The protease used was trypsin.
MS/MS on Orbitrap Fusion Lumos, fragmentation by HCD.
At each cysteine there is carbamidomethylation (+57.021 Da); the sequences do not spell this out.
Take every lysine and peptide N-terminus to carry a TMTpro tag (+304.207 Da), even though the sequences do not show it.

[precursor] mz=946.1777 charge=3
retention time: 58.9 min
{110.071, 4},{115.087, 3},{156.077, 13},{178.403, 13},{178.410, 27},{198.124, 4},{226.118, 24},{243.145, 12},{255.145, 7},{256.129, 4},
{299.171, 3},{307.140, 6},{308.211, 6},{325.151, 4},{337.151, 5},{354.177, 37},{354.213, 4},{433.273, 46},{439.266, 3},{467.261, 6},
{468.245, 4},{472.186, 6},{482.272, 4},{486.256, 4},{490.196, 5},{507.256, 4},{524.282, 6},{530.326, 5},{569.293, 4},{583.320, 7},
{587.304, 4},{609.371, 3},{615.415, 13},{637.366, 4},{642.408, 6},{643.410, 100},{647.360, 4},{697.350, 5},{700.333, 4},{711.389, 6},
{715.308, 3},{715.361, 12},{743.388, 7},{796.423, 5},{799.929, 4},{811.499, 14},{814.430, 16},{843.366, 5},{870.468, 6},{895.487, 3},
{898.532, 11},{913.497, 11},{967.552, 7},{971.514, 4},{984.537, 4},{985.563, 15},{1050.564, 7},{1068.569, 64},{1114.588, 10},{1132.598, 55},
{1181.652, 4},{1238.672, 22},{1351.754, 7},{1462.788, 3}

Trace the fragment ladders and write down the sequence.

The precursor at m/z 946.1777 with charge 3+ has a neutral mass of 2835.511 Da.

y ladder from the C-terminus, baseline water + proton = 19.018:
y1 156.077: +137.059 = H
y2 255.145: +99.068 = V
y3 354.213: +99.068 = V
y4 482.272: +128.059 = Q
y5 583.320: +101.048 = T
y? 870.468: +287.148 = a gap, perhaps M + R
y? 971.514: +101.046 = T
y? 1068.569: +97.055 = P
y? 1181.652: +113.083 = L/I
y? 1238.672: +57.020 = G
y? 1351.754: +113.082 = L/I
Last y ion to whole peptide (MH+): 1484.76 = a gap, left open

From the N-terminus, the b series, with one proton (1.007) as its origin:
b1 433.273: +432.266 = Q with the terminal +304.21
b2 530.326: +97.053 = P
b3 643.410: +113.084 = L/I
b5 811.499: +168.089 = a gap, perhaps A + P
b6 898.532: +87.033 = S
b7 985.563: +87.031 = S
b8 1132.598: +147.035 = M(+15.99)

b 1132.598 plus y 1351.754 differs from the neutral mass plus two protons by 353.17 = a gap, left open

These steps get as far as QPL[168.089]SSM[+15.9949][353.17]LGLPT[287.148]TQVVH, leaving the gaps open. Read L as L or I.

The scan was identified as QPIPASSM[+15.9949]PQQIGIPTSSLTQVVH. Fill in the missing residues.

168.089 Da is PA, whose residues add up to 168.090.
353.17 Da is PQQ, whose residues add up to 353.170.
287.148 Da is SSL, whose residues add up to 287.148.
The peptide's calculated mass is 2835.513 Da.

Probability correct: 0.99
Matched peaks: 156.077 = y(1) +H; 255.145 = y(2) +V; 354.213 = y(3) +V; 482.272 = y(4) +Q; 583.320 = y(5) +T; 870.468 = y(8) +SSL; 971.514 = y(9) +T; 486.256 = y(9)^2; 1068.569 = y(10) +P; 1181.652 = y(11) +I; 1238.672 = y(12) +G; 1351.754 = y(13) +I; 433.273 = b(1) +Q; 530.326 = b(2) +P; 643.410 = b(3) +I; 811.499 = b(5) +PA; 898.532 = b(6) +S; 985.563 = b(7) +S; 1132.598 = b(8) +M[+15.9949]; 1050.564 = y(10)-H2O; 1462.788 = y(14)-NH3; 967.552 = b(7)-H2O; 1114.588 = b(8)-H2O; 615.415 = a(3); 198.124 = int(PQ-CO); 226.118 = int(PQ); 256.129 = int(PAS); 299.171 = int(QIG); 354.177 = int(PQQ); 467.261 = int(PQQI); 490.196 = int(PASSM[+15.9949]); 524.282 = int(PQQIG); 587.304 = int(PTSSLT); 637.366 = int(PQQIGI); 110.071 = imm H